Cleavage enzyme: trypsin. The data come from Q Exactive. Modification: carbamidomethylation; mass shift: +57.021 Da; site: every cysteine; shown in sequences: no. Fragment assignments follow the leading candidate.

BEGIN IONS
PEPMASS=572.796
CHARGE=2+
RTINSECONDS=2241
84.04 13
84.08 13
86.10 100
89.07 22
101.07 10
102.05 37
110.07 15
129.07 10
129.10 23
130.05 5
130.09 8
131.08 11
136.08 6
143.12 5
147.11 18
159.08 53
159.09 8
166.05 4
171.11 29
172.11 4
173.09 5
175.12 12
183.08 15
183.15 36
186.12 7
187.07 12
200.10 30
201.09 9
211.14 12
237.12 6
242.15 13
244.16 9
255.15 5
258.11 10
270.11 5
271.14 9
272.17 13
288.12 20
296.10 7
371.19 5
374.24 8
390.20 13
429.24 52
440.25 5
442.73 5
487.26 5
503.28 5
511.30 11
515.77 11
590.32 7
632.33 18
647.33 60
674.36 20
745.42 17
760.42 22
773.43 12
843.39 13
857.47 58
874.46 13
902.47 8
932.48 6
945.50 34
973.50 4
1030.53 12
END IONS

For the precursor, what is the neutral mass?
With 1.00728 as the proton mass, (m/z − 1.00728) × 2 = 1143.577 Da.

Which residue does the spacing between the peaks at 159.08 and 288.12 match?
Here the gap is 129.04, a match for glutamate (E) with its residue mass of 129.04.

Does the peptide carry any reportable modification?
No, there is none to report.

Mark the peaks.
  86.10 imm L/I
  647.33 y7
  857.47 y9
  159.08 b2
  429.24 y9(2+)
  102.05 imm E
  183.15 int(PI-CO)
  129.10 y1-H2O
  760.42 y8
  288.12 b3
  147.11 y1
  84.04 imm E-H2O
  84.08 imm K-NH3
  390.20 y4
  211.14 int(PI)
  187.07 int(GE)
  131.08 a2
  130.09 y1-NH3
  270.11 b3-H2O
  503.28 y5

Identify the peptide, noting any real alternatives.
- TGEPIGSLGGEK, probability 99%
Apparently also in the isolation window: IGAEVYHNLK (2+, m/z 572.31): b2 171.11, b3 242.15, b4 371.19, y3 374.24, y4 511.30, y5 674.36, y6 773.43, y7 902.47, y8 973.50, y9 1030.53